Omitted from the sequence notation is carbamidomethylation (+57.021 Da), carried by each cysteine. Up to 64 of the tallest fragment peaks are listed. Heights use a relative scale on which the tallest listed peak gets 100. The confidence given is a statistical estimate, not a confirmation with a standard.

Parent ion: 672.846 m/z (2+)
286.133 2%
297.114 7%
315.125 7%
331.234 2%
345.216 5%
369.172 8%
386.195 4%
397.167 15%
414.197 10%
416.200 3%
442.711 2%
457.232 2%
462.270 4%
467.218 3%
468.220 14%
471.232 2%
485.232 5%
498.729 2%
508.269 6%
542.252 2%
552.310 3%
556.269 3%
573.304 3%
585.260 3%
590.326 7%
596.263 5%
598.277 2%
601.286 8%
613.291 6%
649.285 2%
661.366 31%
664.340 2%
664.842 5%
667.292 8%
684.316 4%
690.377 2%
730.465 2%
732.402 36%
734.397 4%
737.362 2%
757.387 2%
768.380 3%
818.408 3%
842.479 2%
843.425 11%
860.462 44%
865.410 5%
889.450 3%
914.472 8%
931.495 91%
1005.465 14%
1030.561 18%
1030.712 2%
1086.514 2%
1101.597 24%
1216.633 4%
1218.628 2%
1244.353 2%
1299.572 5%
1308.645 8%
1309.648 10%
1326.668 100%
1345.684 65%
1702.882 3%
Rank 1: QDAVAQAAQMALK
Match confidence: 99%
Modifications: none | Calculated monoisotopic mass: 1343.6867 Da | Bond coverage: 10 of 12 | Protein's organism: Periconia digitata | Measured neutral mass: 1343.677 Da | Residues the ladder does not order: A11-K13
Interpreted peaks:
331.234,y3
462.270,y4
590.326,y5
661.366,y6
732.402,y7
860.462,y8
931.495,y9
1030.561,y10
1101.597,y11
1216.633,y12
315.125,b3
414.197,b4
485.232,b5
613.291,b6
684.316,b7
573.304,y5-NH3
843.425,y8-NH3
914.472,y9-NH3
297.114,b3-H2O
397.167,b4-NH3
467.218,b5-H2O
596.263,b6-NH3
667.292,b7-NH3
737.362,b8-H2O
865.410,b9-H2O
664.340,p-NH3++

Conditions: The sample analysed here came from Periconia digitata. Sample conditions: strain: Y3 (CNCM I-4278); material: mycelium. Digestion protease: trypsin. MS instrument: timsTOF Pro.